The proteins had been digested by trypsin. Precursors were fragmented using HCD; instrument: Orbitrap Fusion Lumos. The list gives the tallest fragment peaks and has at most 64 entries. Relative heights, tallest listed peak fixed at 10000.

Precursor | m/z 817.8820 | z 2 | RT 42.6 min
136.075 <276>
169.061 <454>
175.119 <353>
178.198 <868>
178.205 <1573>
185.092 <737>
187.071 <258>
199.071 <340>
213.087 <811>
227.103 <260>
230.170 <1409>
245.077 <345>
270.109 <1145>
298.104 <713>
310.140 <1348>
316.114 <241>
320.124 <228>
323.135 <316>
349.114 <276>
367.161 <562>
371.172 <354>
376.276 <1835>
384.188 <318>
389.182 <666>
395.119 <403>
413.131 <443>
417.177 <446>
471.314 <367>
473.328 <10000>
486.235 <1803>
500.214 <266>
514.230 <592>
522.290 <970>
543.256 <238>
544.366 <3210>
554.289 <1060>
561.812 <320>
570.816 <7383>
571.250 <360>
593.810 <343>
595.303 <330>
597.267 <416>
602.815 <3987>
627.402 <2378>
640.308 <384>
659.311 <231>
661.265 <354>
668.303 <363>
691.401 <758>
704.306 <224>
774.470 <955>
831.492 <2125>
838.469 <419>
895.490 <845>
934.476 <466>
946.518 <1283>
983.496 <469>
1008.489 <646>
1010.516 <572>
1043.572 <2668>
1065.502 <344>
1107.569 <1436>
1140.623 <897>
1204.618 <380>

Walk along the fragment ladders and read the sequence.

The precursor is at m/z 817.8820, its charge is 2+, and its neutral mass is 1633.749 Da.

y series (read from the C-terminus; start 19.018, water plus a proton):
y1 376.276: +357.258 = K(+229.16)
y2 473.328: +97.052 = P
y3 544.366: +71.038 = A
y4 691.401: +147.035 = M(+15.99)
y5 838.469: +147.068 = F
y6 895.490: +57.021 = G
y7 1010.516: +115.026 = D
y8 1107.569: +97.053 = P
y9 1204.618: +97.049 = P
Step from the last y ion to MH+: 430.14 = a gap that this step does not resolve

b series (read from the N-terminus; start 1.007, a proton):
b(n) 187.071: +186.064 = a gap that fits W, or A + D, or E + G (order open)
b(n) 316.114: +129.043 = E

The complement of y 1204.618 lies 115.03 from b 316.114: D

These singly charged ions give only part of the sequence: <gap 186.064>EDPPDGFM(ox)APK(tmt).

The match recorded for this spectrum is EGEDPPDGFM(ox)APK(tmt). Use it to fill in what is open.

186.064 Da is EG, whose residues add up to 186.064.
Peptide mass: 1633.750 Da (calculated).

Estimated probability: 0.99
Peak identities: 473.328 = y2, 570.816 = y9-CH4SO^2, 602.815 = y9^2, 544.366 = y3, 1043.572 = y8-CH4SO, 627.402 = y4-CH4SO, 831.492 = y6-CH4SO, 376.276 = y1, 1107.569 = y8, 230.170 = tag ion, 310.140 = DPP internal, 946.518 = y7-CH4SO, 270.109 = PDG internal, 554.289 = y8^2, 522.290 = y8-CH4SO^2, 774.470 = y5-CH4SO, 1140.623 = y9-CH4SO, 895.490 = y6, 213.087 = DP internal, 691.401 = y4, 185.092 = DP-CO internal, 298.104 = b3-H2O, 514.230 = PPDGF internal, 1010.516 = y7, 367.161 = PPDG internal, 169.061 = b2-H2O, 417.177 = PDGF internal, 413.131 = b4-H2O, 838.469 = y5, 1204.618 = y9, 661.265 = PPDGFM(ox) internal, 245.077 = ED internal, 593.810 = y9-H2O^2, 187.071 = b2, 316.114 = b3, 320.124 = DGF internal